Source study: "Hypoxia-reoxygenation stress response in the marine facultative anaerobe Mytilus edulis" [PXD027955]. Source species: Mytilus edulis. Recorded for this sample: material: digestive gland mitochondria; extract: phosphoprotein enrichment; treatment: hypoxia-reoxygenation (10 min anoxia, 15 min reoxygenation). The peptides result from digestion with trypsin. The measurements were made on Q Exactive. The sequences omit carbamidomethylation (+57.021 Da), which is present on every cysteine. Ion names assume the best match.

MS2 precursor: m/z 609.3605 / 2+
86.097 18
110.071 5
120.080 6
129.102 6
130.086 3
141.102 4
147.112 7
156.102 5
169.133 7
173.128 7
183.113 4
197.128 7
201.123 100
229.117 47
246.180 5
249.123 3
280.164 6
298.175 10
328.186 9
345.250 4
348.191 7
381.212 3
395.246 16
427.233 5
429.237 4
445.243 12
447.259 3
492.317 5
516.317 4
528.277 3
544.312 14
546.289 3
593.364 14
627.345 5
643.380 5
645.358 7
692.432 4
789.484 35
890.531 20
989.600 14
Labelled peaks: y1+ +K 147.112; y2+ +V 246.180; y3+ +V 345.250; y4+ +F 492.317; y5+ +T 593.364; y6+ +V 692.432; y7+ +P 789.484; y7++ 395.246; y8+ +T 890.531; y9+ +V 989.600; b2+ +DI 229.117; b3+ +V 328.186; b4+ +T 429.237; y1-H2O+ 129.102; y1-NH3+ 130.086; a2+ 201.123; internal PV-CO 169.133; internal PV 197.128; internal TF 249.123; internal VTP-H2O 280.164; internal VTP 298.175; internal VTF 348.191; internal PVTF 445.243; internal VTFV 447.259; internal PVTFV 544.312; internal PVTFVV 643.380; Imm-L/I 86.097; Imm-F 120.080
What it could be:
1. DIVTPVTFVVK, very strong
Elemental formula: C58H96N12O16; Calculated monoisotopic mass: 1216.7067 Da; Backbone bonds with an ion: 9 of 10; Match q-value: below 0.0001; Source protein: Uncharacterized protein (MEDL_39, A0A8S3PP26); Residues: 401-411; Species: Mytilus edulis; Order not shown by the fragments: D1-I2